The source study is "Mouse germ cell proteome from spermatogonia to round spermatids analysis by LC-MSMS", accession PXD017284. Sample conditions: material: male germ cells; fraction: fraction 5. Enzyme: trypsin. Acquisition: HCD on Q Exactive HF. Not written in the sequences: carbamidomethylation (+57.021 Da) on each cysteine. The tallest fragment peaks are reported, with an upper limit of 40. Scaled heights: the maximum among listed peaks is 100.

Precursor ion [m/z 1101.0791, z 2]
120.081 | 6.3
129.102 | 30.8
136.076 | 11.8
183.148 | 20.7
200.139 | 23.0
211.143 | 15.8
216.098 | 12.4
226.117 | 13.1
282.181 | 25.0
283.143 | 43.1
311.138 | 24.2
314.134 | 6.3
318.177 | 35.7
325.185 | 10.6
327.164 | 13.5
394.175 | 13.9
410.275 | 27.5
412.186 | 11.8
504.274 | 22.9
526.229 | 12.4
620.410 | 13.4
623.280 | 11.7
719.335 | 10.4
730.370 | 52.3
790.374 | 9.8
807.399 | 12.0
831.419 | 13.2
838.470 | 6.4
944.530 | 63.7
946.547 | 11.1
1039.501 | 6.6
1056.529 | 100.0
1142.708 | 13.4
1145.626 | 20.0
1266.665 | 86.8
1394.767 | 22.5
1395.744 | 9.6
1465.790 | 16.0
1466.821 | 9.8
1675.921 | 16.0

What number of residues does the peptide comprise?
The peptide has 20 residues.

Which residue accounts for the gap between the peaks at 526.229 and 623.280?
Taking the difference yields 97.051, in agreement with proline (P), residue mass 97.053.

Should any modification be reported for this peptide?
No modification to report.

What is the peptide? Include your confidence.
FYTNPIAKPIPQTPESVGNK
Assignment confidence: near certain

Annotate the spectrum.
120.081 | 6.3 F immonium
129.102 | 30.8 y1-H2O
136.076 | 11.8 Y immonium
183.148 | 20.7 PI-CO internal
200.139 | 23.0 AK internal
211.143 | 15.8 PI internal
216.098 | 12.4 TN internal
226.117 | 13.1 PQ internal
282.181 | 25.0 PIA internal
283.143 | 43.1 a2
311.138 | 24.2 b2
314.134 | 6.3 PES internal
318.177 | 35.7 y3
325.185 | 10.6 NPI internal
327.164 | 13.5 PQT internal
394.175 | 13.9 b3-H2O
410.275 | 27.5 PIAK internal
412.186 | 11.8 b3
504.274 | 22.9 y5
526.229 | 12.4 b4
620.410 | 13.4 PIAKPI internal
623.280 | 11.7 b5
719.335 | 10.4 b6-NH3
730.370 | 52.3 y7
790.374 | 9.8 b7-NH3
807.399 | 12.0 b7
831.419 | 13.2 y8
838.470 | 6.4 y16^2+
944.530 | 63.7 ?
946.547 | 11.1 ?
1039.501 | 6.6 y10-NH3
1056.529 | 100.0 y10
1142.708 | 13.4 ?
1145.626 | 20.0 b10
1266.665 | 86.8 y12
1394.767 | 22.5 y13
1395.744 | 9.6 ?
1465.790 | 16.0 y14
1466.821 | 9.8 ?
1675.921 | 16.0 y16

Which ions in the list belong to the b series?
b2, b3, b4, b5, b7 and b10.

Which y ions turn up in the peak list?
y3, y5, y7, y8, y10, y12, y13, y14 and y16.